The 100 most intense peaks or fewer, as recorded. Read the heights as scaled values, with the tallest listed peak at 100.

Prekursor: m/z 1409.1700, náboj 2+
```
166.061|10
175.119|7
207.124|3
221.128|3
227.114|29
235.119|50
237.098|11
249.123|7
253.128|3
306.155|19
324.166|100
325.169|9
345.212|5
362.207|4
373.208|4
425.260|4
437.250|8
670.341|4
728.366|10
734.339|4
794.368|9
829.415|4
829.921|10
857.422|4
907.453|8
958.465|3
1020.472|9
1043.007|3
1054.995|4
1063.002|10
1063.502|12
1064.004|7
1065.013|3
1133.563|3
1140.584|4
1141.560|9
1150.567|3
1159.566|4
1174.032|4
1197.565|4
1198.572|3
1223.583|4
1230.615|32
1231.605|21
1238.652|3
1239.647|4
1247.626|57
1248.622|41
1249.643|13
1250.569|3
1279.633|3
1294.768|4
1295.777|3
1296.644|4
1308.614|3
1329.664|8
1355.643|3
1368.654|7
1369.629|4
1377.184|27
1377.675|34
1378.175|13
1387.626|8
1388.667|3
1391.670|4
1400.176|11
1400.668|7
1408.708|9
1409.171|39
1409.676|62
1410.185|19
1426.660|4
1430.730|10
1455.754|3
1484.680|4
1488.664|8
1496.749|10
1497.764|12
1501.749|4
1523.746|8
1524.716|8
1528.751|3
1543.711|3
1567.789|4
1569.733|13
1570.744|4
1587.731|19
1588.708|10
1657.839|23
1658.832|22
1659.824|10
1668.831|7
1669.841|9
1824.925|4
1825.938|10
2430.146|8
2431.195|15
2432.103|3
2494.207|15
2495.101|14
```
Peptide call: TTGIVM(ox)DSGDGVTHTVPIYEGYALPHA (99%)
Mods: oxidation on M6
Molecular formula: C124H189N31O42S
Error: -2.6 ppm
Backbone bonds with an ion: 15 of 26
Observed mass: 2816.325 Da
Residues whose order the peaks leave open: T1-I4, V5-D7, S8-D10, G11-V12, G21-A23, H26-A27
Peak assignments:
| m/z | ion |
|---|---|
| 227.11 | y2 |
| 306.16 | y3-H2O |
| 324.17 | y3 |
| 325.17 | y3 13C |
| 345.21 | a4 |
| 373.21 | b4 |
| 437.25 | y4 |
| 670.34 | b7-CH4SO |
| 728.37 | y7 |
| 734.34 | b7 |
| 794.37 | b16++ |
| 857.42 | y8 |
| 1020.47 | y9 |
| 1133.56 | y10 |
| 1230.62 | y11 |
| 1250.57 | b13 |
| 1355.64 | b26-H2O++ |
| 1387.63 | b14 |
| 1400.18 | precursor-H2O++ |
| 1400.67 | precursor-H2O++ 13C |
| 1409.17 | precursor++ |
| 1409.68 | precursor++ 13C |
| 1410.19 | precursor++ 13C2 |
| 1430.73 | y13 |
| 1488.66 | b15 |
| 1567.79 | y14 |
| 1569.73 | b16-H2O |
| 1570.74 | b16-H2O 13C |
| 1587.73 | b16 |
| 1668.83 | y15 |
| 1669.84 | y15 13C |
| 1824.93 | y17 |

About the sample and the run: The sample comes from Homo sapiens. Recorded for this sample: run type: fraction series; strain: HEK293; material: cells; dose: 250 µg peptide; fraction: 03. Fragmentation by HCD.